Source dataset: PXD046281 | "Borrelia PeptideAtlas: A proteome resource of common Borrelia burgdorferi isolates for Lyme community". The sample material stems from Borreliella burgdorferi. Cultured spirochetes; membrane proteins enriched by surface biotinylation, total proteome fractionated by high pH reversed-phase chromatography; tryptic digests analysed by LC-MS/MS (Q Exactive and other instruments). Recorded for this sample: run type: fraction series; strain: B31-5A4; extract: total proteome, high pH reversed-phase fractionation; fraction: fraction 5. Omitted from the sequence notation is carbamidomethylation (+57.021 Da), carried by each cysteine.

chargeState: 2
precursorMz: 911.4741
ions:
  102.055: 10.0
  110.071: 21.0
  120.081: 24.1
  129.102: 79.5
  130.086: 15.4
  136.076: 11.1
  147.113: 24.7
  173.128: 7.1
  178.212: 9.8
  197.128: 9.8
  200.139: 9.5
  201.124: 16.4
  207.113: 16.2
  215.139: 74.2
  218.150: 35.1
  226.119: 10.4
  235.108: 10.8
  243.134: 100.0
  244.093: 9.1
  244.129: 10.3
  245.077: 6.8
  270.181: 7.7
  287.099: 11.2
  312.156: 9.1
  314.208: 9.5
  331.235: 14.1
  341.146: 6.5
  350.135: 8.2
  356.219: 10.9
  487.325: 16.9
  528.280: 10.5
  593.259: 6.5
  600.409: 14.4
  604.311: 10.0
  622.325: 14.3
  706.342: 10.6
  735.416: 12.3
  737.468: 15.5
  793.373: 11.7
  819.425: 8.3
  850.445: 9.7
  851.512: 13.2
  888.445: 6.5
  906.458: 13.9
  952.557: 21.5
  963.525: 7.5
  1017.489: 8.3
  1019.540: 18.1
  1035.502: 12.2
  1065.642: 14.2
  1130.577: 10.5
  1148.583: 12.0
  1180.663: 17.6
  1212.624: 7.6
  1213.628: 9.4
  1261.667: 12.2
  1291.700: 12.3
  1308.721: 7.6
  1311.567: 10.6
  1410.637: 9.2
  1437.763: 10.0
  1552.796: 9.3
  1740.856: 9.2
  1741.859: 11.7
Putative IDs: not identified